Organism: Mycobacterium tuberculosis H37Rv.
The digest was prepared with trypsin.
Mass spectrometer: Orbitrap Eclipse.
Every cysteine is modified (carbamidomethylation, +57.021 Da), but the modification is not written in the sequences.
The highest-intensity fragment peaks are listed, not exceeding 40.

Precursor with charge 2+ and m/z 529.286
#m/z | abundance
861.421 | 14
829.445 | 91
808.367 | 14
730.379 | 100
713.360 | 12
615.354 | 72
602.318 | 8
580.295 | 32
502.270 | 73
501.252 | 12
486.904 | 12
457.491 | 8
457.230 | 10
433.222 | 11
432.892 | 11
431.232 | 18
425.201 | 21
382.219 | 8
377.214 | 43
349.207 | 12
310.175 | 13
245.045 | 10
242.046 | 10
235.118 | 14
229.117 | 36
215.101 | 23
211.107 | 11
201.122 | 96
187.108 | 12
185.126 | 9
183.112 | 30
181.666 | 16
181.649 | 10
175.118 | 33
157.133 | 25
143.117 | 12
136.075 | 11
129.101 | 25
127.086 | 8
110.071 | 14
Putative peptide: EVVDLAQQR - 0.99
Mods: none | Molecular formula: C44H76N14O16 | Explained intensity: 64% | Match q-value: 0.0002 | Protein match: UPF0053 protein Rv2366c (Rv2366c, P9WFP1) | Protein positions: 170-178 | Organism: Mycobacterium tuberculosis | Observed mass: 1056.557 Da
Ion assignments: 157.133 int(LA-28), 175.118 y1, 185.126 int(LA), 187.108 int(VD-28), 201.122 a2, 211.107 b2-18, 215.101 int(VD), 229.117 b2, 310.175 b3-18, 425.201 b4-18, 431.232 y3, 502.270 y4, 615.354 y5, 713.360 y6-17, 730.379 y6, 829.445 y7